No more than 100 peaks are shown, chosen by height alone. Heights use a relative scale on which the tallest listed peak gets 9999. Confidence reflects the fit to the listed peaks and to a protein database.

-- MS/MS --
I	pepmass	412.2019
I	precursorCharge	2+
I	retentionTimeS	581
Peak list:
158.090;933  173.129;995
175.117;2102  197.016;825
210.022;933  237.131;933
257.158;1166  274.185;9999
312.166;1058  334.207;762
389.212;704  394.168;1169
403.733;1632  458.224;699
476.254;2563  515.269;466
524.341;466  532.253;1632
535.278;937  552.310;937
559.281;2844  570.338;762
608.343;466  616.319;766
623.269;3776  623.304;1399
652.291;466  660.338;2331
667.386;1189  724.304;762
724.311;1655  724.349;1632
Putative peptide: VTM(ox)SDVR (near certain)
Modified residues: oxidation on M3
Bond coverage: 4 of 6
Observed mass: 822.389 Da
Identified fragments:
- y2, 274.185
- y5-CH4SO, 559.281
- y4, 476.254
- y1, 175.117
- y2-NH3, 257.158
- a2, 173.129
- y1-NH3, 158.090
- y3, 389.212

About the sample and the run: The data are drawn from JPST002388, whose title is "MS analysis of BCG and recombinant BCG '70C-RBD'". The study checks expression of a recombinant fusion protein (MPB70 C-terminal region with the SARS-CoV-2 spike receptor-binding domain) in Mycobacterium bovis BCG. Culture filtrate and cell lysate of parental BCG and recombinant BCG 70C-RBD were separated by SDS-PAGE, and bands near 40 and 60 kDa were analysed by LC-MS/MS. The protease here was trypsin. Data acquired on TripleTOF 5600.